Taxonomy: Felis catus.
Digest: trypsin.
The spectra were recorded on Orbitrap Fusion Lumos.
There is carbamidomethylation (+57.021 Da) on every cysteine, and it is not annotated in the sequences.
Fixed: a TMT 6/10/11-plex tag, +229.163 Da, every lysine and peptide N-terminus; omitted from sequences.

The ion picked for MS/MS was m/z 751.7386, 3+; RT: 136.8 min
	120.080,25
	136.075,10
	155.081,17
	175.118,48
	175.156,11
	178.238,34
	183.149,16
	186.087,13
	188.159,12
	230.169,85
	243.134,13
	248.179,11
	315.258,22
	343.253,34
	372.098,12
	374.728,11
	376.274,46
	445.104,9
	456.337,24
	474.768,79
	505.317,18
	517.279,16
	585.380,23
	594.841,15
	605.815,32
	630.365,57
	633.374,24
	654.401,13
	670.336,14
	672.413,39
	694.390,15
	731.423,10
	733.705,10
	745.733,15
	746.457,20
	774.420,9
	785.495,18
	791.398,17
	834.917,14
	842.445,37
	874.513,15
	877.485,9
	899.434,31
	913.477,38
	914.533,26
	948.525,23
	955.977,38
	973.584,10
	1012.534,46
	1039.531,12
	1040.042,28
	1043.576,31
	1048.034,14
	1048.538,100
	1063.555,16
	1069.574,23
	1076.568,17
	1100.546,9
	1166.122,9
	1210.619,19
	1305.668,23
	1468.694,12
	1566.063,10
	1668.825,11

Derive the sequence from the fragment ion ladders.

The precursor ion (m/z 751.7386, charge 3+) has a neutral mass of 2252.194 Da.

y ladder from the C-terminus, baseline water + proton = 19.018:
y1 175.118: +156.100 = R
y? 877.485: +702.367 = an open gap
y? 948.525: +71.040 = A
y? 1063.555: +115.030 = D
y? 1210.619: +147.064 = F
y? 1468.694: +258.075 = perhaps E + E
y? 1668.825: +200.131 = a gap that may be L/I + S, or T + V (this step gives no order)
MH+ - last y ion: 584.38 = an open gap

b ions in order from the N-terminus, measured from a proton (1.007):
b1 343.253: +342.246 = L/I with the terminal +229.16
b2 456.337: +113.084 = L/I
b3 585.380: +129.043 = E
b4 672.413: +87.033 = S
b5 785.495: +113.082 = L/I
b6 914.533: +129.038 = E
b7 1043.576: +129.043 = E
b9 1305.668: +262.092 = a gap that may be D + F, or M + M (this step gives no order)

From these steps alone: LLESLEEFDA[gap 702.367]R. I and L are not distinguished.

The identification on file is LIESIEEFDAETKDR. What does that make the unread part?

- ETK[TMT6plex]D: calculated 702.375, observed 702.367
Whole peptide: calculated 2252.194 Da, measured 2252.194.

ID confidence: 99%
Fragment ions: {"120.080": "F immonium", "175.118": "y1", "230.169": "intact tag", "243.134": "int. IE", "315.258": "a1", "343.253": "b1", "374.728": "y4^2", "456.337": "b2", "474.768": "y6^2", "585.380": "b3", "605.815": "y8^2", "654.401": "b4-H2O", "670.336": "y9^2", "672.413": "b4", "731.423": "y4-NH3", "745.733": "parent-H2O^3", "785.495": "b5", "791.398": "y11^2", "834.917": "y12^2", "877.485": "y5", "899.434": "y13^2", "914.533": "b6", "948.525": "y6", "955.977": "y14^2", "1040.042": "b14^2", "1043.576": "b7", "1063.555": "y7", "1210.619": "y8", "1305.668": "b9", "1468.694": "y10", "1668.825": "y12"}